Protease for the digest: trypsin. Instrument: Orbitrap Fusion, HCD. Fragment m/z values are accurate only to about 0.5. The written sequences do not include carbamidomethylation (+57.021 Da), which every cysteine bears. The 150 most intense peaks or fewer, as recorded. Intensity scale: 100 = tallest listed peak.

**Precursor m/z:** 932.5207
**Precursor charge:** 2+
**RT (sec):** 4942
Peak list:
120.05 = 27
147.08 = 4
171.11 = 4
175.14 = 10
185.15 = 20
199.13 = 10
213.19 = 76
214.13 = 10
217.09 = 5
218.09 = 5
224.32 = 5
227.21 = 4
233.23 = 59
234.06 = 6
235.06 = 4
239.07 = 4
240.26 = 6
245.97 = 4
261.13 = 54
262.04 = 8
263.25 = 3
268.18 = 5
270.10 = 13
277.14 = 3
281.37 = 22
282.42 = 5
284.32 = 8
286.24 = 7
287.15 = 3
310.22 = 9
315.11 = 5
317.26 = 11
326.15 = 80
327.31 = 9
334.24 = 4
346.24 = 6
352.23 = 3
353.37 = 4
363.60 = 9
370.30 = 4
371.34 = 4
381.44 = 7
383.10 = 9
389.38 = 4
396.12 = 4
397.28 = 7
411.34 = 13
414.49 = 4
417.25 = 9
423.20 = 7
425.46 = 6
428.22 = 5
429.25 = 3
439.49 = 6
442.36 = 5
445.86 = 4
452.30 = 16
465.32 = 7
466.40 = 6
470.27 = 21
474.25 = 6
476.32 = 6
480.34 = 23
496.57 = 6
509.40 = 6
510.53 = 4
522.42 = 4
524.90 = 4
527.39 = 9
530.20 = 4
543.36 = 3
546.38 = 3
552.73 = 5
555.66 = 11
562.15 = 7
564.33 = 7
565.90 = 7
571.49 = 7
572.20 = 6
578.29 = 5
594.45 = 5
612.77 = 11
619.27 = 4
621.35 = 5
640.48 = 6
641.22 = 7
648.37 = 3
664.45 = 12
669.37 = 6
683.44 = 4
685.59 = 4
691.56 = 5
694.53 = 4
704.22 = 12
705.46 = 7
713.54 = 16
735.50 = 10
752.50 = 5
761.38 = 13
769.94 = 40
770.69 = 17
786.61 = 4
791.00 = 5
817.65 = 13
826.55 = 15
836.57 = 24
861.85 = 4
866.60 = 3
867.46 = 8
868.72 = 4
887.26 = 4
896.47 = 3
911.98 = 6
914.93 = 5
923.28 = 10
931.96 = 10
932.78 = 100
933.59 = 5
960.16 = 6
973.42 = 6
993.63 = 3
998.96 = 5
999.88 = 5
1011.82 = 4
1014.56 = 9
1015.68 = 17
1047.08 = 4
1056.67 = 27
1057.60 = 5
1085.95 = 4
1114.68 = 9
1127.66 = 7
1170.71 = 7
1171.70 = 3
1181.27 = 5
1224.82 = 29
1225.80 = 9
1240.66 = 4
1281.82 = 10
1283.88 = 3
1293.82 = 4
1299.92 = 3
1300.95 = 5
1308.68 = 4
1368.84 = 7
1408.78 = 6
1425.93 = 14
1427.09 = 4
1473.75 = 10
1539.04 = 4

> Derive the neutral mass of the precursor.
1863.027 Da = 2 × (m/z − 1.00728).

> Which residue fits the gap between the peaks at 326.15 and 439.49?
Peak-to-peak difference 113.34; matches leucine or isoleucine (L/I), residue mass 113.08.

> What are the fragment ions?
ion	m/z
y1	175.14
y3	317.26
y4	480.34
y6	664.45
y7	735.50
y8	836.57
y10	1056.67
y11	1127.66
y11²⁺	564.33
y12	1224.82
y13	1281.82
y14	1368.84
y15	1425.93
y15²⁺	713.54
y16²⁺	769.94
y17²⁺	826.55
b2	213.19
b3	326.15
b4	439.49
b5	496.57
b7	640.48
y15-NH3	1408.78
y17-H2O²⁺	817.65
a2	185.15
a4	411.34
y10 iso1	1057.60
y12 iso1	1225.80
y15 iso1	1427.09

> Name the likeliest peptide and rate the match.
1. LVIIGSGPAGYTAAIYAAR 99%

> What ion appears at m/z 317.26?
m/z 317.26 is identified as y3, representing the last 3 residues (AAR), charge 1+.

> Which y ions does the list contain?
y1, y3, y4, y6, y7, y8, y10, y11, y12, y13, y14, y15, y16 and y17.

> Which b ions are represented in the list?
b2, b3, b4, b5 and b7.